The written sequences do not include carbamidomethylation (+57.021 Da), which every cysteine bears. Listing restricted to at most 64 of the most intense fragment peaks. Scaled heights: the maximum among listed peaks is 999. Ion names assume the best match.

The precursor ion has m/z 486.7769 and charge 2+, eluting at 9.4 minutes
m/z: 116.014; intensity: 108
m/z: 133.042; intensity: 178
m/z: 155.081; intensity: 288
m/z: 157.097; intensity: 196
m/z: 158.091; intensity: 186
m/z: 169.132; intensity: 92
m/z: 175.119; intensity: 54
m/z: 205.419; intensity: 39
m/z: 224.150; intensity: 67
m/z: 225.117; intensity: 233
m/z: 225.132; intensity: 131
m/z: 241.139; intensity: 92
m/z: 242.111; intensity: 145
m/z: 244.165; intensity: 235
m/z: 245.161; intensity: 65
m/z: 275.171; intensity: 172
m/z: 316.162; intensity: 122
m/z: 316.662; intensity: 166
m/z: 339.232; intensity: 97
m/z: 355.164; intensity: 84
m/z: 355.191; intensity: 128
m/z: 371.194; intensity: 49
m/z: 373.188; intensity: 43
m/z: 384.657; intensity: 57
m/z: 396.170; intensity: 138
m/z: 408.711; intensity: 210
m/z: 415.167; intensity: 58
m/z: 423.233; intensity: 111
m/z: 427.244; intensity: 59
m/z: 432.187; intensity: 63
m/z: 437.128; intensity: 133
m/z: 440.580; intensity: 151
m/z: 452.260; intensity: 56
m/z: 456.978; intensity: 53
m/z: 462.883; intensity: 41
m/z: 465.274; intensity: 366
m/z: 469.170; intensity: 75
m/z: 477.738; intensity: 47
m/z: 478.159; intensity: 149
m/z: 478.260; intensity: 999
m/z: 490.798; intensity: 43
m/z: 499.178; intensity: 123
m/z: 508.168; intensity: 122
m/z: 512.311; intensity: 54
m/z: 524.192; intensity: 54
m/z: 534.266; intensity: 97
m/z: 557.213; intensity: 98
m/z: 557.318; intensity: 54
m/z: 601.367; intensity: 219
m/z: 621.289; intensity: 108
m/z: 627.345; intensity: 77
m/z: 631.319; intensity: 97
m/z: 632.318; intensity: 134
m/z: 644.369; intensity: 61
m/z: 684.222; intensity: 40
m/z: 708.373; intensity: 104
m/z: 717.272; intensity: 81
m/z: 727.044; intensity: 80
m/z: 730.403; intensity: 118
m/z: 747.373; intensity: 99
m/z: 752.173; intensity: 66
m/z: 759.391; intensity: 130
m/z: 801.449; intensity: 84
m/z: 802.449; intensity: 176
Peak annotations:
  158.091 y_1-NH3+
  175.119 y_1+
  225.132 b_2-H2O+
  355.164 b_3-NH3+
  478.260 precursor-NH3++
  512.311 y_4-H2O+
  601.367 y_5+
  730.403 y_6+
Proposed peptide: KNEAELLR
Reliability: 90%
Formula: C41H73N13O14
Calculated monoisotopic mass: 971.5400 Da
Precursor mass error: -0.8 ppm
Intensity explained: 23%
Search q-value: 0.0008
Source protein: Leucine zipper putative tumor suppressor 1 (LZTS1, Q9Y250)
Observed mass: 971.539 Da
Residues the ladder does not order: K1-N2, A4-L7

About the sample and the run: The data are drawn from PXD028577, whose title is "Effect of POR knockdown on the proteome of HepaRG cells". The analysed material came from Homo sapiens. Experimental condition: strain: HepaRG; material: differentiated HepaRG cells. The enzyme used for digestion was trypsin. Data acquired on 6550 iFunnel Q-TOF LC/MS.